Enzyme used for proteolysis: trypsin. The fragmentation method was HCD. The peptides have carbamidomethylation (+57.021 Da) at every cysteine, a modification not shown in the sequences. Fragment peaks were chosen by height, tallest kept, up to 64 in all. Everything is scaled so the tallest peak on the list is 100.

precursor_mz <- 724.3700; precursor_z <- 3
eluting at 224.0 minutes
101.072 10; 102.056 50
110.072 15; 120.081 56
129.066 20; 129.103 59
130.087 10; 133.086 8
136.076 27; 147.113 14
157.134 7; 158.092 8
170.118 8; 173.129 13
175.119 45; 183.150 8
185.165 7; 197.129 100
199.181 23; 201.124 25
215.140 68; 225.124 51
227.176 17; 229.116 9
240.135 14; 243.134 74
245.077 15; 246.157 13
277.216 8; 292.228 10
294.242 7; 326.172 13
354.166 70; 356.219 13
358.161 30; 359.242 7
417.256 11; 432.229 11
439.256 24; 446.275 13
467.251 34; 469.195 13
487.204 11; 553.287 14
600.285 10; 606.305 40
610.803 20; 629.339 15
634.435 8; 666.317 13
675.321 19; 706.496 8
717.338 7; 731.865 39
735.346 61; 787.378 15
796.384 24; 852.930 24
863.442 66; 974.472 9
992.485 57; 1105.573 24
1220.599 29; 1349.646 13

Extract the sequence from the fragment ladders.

The precursor has m/z 724.3700 and charge 3+, which gives a neutral mass of 2170.088 Da.

y ladder from the C-terminus, baseline water + proton = 19.018:
y1 175.119: +156.101 = R
y2 246.157: +71.038 = A
y3 359.242: +113.085 = L/I
y4 446.275: +87.033 = S
y5 606.305: +160.030 = C(+57.02)
y6 735.346: +129.041 = E
y7 863.442: +128.096 = K
y8 992.485: +129.043 = E
y9 1105.573: +113.088 = L/I
y10 1220.599: +115.026 = D
y11 1349.646: +129.047 = E
Gap between the last y ion and the whole peptide (MH+): 821.45 = an open gap

The b ladder begins at 1.007 (a proton) and is read from the N-terminus:
b 225.124: +224.117 = an open gap
b 354.166: +129.042 = E
b 467.251: +113.085 = L/I

Given the precursor mass, the b ion at 467.251 and the y ion at 1349.646 break bonds that are 355.21 apart: an open gap

Reading, N- to C-terminus: [224.117 Da]EL[355.21 Da]EDLEKECSLAR (unresolved stretches are given as masses). Each L may be isoleucine.

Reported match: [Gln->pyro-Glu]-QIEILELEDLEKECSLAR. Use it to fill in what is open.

224.117 = [Gln->pyro-Glu]-QI (calculated 224.116)
355.21 = LEL (calculated 355.211)
Calculated mass 2170.083 Da; observed 2170.088 Da.

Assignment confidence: near certain
Assignments: 175.119 y1+, 246.157 y2+, 359.242 y3+, 446.275 y4+, 606.305 y5+, 735.346 y6+, 863.442 y7+, 432.229 y7++, 992.485 y8+, 1105.573 y9+, 553.287 y9++, 1220.599 y10+, 610.803 y10++, 1349.646 y11+, 675.321 y11++, 731.865 y12++, 796.384 y13++, 852.930 y14++, 225.124 b2+, 354.166 b3+, 467.251 b4+, 158.092 y1-NH3+, 717.338 y6-H2O+, 974.472 y8-H2O+, 666.317 y11-H2O++, 787.378 y13-H2O++, 197.129 a2+, 326.172 a3+, 439.256 a4+, 173.129 SL-CO internal, 199.181 IL-CO internal, 201.124 SL internal, 215.140 IE-CO internal, 227.176 IL internal, 243.134 IE internal, 245.077 ED internal, 356.219 IEI internal, 358.161 LED internal, 487.204 ELED internal, 101.072 imm. Q, 102.056 imm. E